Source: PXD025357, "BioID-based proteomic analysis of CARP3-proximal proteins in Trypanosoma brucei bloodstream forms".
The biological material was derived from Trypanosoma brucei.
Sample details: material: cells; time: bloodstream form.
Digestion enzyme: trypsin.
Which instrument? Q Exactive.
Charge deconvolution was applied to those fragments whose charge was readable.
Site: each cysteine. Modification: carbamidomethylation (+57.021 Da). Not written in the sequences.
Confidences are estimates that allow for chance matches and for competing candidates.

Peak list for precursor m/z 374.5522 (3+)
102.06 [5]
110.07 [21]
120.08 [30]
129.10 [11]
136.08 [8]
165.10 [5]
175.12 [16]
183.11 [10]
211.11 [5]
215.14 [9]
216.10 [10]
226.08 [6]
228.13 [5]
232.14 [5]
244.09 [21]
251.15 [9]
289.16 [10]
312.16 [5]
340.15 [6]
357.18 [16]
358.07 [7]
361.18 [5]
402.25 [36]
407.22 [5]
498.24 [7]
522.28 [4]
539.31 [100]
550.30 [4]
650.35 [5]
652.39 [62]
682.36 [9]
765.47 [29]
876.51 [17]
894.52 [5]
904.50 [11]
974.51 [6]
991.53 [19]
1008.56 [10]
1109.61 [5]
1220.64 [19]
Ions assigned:
mz,ion
102.06,E immonium
110.07,H immonium
175.12,y1
211.11,b2-NH3
216.10,int NE-CO
226.08,int NE-H2O
228.13,b2
244.09,int NE
251.15,int LH
289.16,y2
340.15,b3-NH3
357.18,b3
402.25,y3
522.28,y4-NH3
539.31,y4
652.39,y5
765.47,y6
876.51,y7-H2O
894.52,y7
991.53,y8-NH3
1008.56,y8
First choice: LNELLHLNR, probability 99%
Chemical formula: C49H84N16O14; Mass error: -0.5 ppm; Share of listed intensity explained: 71%; Bond coverage: 8 of 8; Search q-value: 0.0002; Observed mass: 1120.635 Da; Order taken from the database: none